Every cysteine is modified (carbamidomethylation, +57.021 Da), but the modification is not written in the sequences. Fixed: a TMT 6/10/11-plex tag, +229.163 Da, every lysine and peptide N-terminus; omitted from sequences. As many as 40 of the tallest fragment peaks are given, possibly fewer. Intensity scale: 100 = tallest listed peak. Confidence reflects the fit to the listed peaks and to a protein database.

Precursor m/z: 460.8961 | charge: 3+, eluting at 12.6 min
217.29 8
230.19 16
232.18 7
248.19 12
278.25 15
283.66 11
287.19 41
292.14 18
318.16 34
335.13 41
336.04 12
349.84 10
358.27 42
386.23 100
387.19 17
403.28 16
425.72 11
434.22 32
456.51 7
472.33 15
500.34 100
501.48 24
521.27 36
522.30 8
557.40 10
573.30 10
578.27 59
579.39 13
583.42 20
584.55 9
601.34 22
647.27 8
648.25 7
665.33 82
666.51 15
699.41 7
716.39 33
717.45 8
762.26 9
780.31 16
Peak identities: 335.13 y2, 434.22 y3, 521.27 y4, 578.27 y5, 665.33 y6, 780.31 y7, 287.19 b1, 386.23 b2, 500.34 b3, 601.34 b4, 716.39 b5, 318.16 y2-NH3, 647.27 y6-H2O, 583.42 b4-H2O, 699.41 b5-NH3, 349.84 b5-H2O^2, 358.27 a2, 472.33 a3, 387.19 b2 M+1, 501.48 b3 M+1, 522.30 y4 M+1, 579.39 y5 M+1, 584.55 b4-H2O M+1, 666.51 y6 M+1, 717.45 b5 M+1
ID: GVNTDSGSVCR
Chance of being right: 99%
Modifications: only the fixed ones
Monoisotopic mass: 1379.6666 Da
Backbone bonds with an ion: 9 of 10
From protein: Xaa-Pro dipeptidase (Pepd, Q11136)
Residues: 149-159
Measured neutral mass: 1379.666 Da
Stretches of unproven order: C10-R11

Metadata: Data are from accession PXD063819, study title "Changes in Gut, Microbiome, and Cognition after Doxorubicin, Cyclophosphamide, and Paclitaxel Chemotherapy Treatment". Sample species: Mus musculus. Proteins were proteolysed with trypsin. Analysis was carried out on Orbitrap Eclipse. Fragment tolerance: 0.5 m/z.